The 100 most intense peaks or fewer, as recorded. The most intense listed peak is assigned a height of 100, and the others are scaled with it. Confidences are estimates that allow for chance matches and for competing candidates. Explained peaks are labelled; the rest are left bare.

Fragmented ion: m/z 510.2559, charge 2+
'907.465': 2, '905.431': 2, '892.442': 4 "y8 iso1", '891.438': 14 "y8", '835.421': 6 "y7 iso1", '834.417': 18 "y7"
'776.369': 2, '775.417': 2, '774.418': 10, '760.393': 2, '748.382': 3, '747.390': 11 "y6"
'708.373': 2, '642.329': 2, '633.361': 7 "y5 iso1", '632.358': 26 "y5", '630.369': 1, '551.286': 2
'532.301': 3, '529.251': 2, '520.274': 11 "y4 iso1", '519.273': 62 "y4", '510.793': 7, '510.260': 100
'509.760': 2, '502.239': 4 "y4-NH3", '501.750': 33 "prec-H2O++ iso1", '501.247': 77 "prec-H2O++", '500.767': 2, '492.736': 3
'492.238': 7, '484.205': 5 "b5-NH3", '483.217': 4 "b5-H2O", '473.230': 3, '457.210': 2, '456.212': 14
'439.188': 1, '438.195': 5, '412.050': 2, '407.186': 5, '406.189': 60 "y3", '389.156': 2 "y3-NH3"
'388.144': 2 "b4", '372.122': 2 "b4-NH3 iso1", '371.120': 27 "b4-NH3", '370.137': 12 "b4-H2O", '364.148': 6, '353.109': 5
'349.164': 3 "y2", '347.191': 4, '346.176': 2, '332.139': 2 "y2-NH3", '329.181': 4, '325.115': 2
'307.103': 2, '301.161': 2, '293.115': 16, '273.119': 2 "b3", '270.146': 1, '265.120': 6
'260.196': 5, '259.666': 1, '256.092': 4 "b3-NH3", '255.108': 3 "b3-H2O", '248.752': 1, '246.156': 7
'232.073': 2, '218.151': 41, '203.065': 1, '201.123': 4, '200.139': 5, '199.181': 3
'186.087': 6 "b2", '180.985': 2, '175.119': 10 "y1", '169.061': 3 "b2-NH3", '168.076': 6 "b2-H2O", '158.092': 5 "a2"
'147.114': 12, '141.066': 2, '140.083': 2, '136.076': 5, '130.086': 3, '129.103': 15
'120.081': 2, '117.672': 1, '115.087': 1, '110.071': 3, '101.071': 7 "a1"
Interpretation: QGSDIIGC(pam)R 99%
Modified residues: propionamide on C8 | Formula: C40H70N14O15S | Monoisotopic mass: 1018.4866 Da | Bonds covered: 8 of 8 | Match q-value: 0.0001 | Protein match: Protein RecA (recA, A0A1M6B8S5) | Location: 247-255 | Observed mass: 1018.497 Da | Order not shown by the fragments: none

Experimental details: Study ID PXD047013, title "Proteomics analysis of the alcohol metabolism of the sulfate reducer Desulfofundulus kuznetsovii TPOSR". Source species: Desulfofundulus sp. TPOSR. Sample conditions: strain: TPOSR (DSM 110707); genome: GCF_011393055.1; material: cells; treatment: lactate (20 mM) as electron donor; time: mid-exponential phase. Proteolysis was carried out with trypsin. The instrument in this experiment was Orbitrap Exploris 480; ions were fragmented by HCD.